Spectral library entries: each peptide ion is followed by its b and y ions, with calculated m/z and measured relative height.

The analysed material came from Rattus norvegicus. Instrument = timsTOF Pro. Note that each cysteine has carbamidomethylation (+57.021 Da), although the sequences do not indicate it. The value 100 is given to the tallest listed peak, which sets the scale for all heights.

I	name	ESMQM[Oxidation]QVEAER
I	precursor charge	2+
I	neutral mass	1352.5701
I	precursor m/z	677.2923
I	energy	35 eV
(504.241 86%) (y4+)
(603.310 95%) (y5+)
(731.368 100%) (y6+)
(878.404 58%) (y7+)
(1006.462 80%) (y8+)

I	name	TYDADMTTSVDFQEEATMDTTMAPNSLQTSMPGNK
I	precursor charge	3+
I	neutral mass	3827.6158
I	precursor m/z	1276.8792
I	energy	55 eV
(415.230 100%) (y4+)
(546.270 55%) (y5+)
(975.493 47%) (y9+)
(1062.525 75%) (y10+)
(1176.568 70%) (y11+)
(1273.620 96%) (y12+)

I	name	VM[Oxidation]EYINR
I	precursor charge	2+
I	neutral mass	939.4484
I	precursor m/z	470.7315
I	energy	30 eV
(247.111 54%) (b2+)
(289.162 11%) (y2+)
(402.246 30%) (y3+)
(539.217 17%) (b4+)
(565.309 63%) (y4+)
(694.352 100%) (y5+)
(766.344 15%) (b6+)
(841.387 22%) (y6+)

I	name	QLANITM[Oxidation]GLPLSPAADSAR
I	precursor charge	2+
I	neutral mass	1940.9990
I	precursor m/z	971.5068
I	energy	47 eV
(687.342 51%) (y7+)
(774.374 46%) (y8+)
(887.458 80%) (y9+)
(958.503 12%) (b9+)
(984.511 100%) (y10+)
(1055.555 78%) (b10+)
(1168.639 53%) (b11+)
(1255.672 38%) (b12+)

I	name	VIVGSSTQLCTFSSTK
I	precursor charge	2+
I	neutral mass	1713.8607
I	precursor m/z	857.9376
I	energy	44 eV
(335.193 66%) (y3+)
(369.250 43%) (b4+)
(422.225 55%) (y4+)
(456.282 32%) (b5+)
(543.314 30%) (b6+)
(569.293 61%) (y5+)
(644.361 13%) (b7+)
(670.341 53%) (y6+)
(772.420 5%) (b8+)
(830.371 100%) (y7+)
(885.504 58%) (b9+)
(943.455 28%) (y8+)
(1045.535 32%) (b10+)
(1071.514 39%) (y9+)
(1146.582 11%) (b11+)
(1172.562 29%) (y10+)
(1259.594 53%) (y11+)
(1346.626 46%) (y12+)
(1403.647 35%) (y13+)

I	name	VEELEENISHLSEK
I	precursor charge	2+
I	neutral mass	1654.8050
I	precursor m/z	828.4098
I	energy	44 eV
(229.118 50%) (b2+)
(358.161 46%) (b3+)
(471.245 43%) (b4+)
(476.271 96%) (y4+)
(600.288 20%) (b5+)
(613.330 27%) (y5+)
(700.362 99%) (y6+)
(729.330 58%) (b6+)
(813.446 52%) (y7+)
(843.373 38%) (b7+)
(927.489 43%) (y8+)
(956.457 39%) (b8+)
(1056.532 100%) (y9+)
(1180.548 53%) (b10+)
(1185.575 37%) (y10+)
(1298.659 47%) (y11+)
(1380.664 17%) (b12+)
(1427.701 34%) (y12+)

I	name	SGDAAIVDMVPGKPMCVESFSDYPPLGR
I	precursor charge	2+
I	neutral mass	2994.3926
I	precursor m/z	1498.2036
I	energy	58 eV
(402.162 74%) (b5+)
(515.246 87%) (b6+)
(539.330 61%) (y5+)
(702.393 100%) (y6+)
(860.382 66%) (b9+)
(959.450 78%) (b10+)
(1138.553 40%) (y10+)
(1241.620 34%) (b13+)

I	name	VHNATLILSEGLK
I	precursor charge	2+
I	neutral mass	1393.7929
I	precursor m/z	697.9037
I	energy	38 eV
(237.135 100%) (b2+)
(351.178 73%) (b3+)
(422.215 67%) (b4+)
(446.261 63%) (y4+)
(523.262 48%) (b5+)
(533.293 36%) (y5+)
(636.346 37%) (b6+)
(646.377 31%) (y6+)
(749.430 43%) (b7+)
(759.461 42%) (y7+)
(862.515 57%) (b8+)
(872.545 29%) (y8+)
(973.593 35%) (y9+)
(1044.630 44%) (y10+)
(1135.611 14%) (b11+)
(1158.673 32%) (y11+)

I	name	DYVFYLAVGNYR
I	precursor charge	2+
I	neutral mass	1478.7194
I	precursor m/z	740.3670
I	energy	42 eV
(509.247 61%) (y4+)
(525.234 49%) (b4+)
(608.315 75%) (y5+)
(679.352 61%) (y6+)
(792.436 97%) (y7+)
(955.500 100%) (y8+)
(1102.568 59%) (y9+)

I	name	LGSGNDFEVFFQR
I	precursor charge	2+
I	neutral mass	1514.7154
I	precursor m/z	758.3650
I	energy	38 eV
(450.246 38%) (y3+)
(544.236 73%) (b6+)
(597.314 70%) (y4+)
(691.305 23%) (b7+)
(696.383 100%) (y5+)
(825.425 49%) (y6+)
(919.416 22%) (b9+)
(972.494 44%) (y7+)
(1066.484 54%) (b10+)
(1087.521 35%) (y8+)
(1258.585 72%) (y10+)
(1402.639 34%) (y12+)

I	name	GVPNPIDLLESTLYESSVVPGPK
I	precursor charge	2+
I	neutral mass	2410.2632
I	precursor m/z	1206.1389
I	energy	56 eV
(398.240 92%) (y4+)
(497.308 61%) (y5+)
(596.377 85%) (y6+)
(806.441 12%) (b8+)
(899.483 51%) (y9+)
(919.525 33%) (b9+)
(1048.567 15%) (b10+)
(1062.547 68%) (y10+)
(1349.731 100%) (b13+)